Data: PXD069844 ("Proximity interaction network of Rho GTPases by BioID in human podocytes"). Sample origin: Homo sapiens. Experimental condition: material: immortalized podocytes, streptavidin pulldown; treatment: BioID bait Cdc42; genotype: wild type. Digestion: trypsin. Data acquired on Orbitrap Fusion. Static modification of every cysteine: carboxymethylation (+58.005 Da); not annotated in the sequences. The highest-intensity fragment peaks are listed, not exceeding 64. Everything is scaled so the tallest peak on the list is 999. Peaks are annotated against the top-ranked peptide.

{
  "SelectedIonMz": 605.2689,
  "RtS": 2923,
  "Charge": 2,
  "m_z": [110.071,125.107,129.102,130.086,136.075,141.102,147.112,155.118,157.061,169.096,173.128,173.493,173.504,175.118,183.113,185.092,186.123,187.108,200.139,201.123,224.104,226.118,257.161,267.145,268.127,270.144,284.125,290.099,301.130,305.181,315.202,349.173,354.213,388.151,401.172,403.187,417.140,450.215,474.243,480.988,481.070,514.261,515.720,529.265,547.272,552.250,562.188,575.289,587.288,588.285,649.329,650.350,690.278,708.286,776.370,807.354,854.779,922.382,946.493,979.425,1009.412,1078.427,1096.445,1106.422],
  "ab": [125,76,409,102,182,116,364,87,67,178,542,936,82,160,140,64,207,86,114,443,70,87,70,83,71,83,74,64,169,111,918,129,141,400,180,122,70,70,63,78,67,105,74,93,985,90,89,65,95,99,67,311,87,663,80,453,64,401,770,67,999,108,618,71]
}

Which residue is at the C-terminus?
Lysine (K).

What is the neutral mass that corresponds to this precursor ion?
1208.523 Da [(m/z − 1.00728) × 2].

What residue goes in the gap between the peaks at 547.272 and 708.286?
The interval measures 161.014 and matches cysteine (C) with carboxymethylation, residue mass 161.015.

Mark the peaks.
y1+ +K 147.11; y3+ +SD 349.17; y4+ +T 450.22; y5+ +P 547.27; y6+ +C 708.29; y7+ +V 807.35; y8+ +D 922.38; y9+ +S 1009.41; y10+ +S 1096.45; b2+ +LS 201.12; y1-H2O+ 129.10; y1-NH3+ 130.09; y5-H2O+ 529.27; y6-H2O+ 690.28; y10-H2O+ 1078.43; b2-H2O+ 183.11; b3-H2O+ 270.14; a2+ 173.13; internal SSD 290.10

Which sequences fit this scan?
LSSDVCPTSDK
Estimated confidence: 99%

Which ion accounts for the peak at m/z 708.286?
The m/z 708.286 peak is y6+, meaning the last 6 residues (CPTSDK), charge 1+.

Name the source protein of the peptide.
Cation-independent mannose-6-phosphate receptor (IGF2R, P11717), residues 1265 to 1275.

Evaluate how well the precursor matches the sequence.
Calc. m/z 605.2688, error +0.1 ppm.

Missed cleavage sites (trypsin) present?
Missed cleavages: none.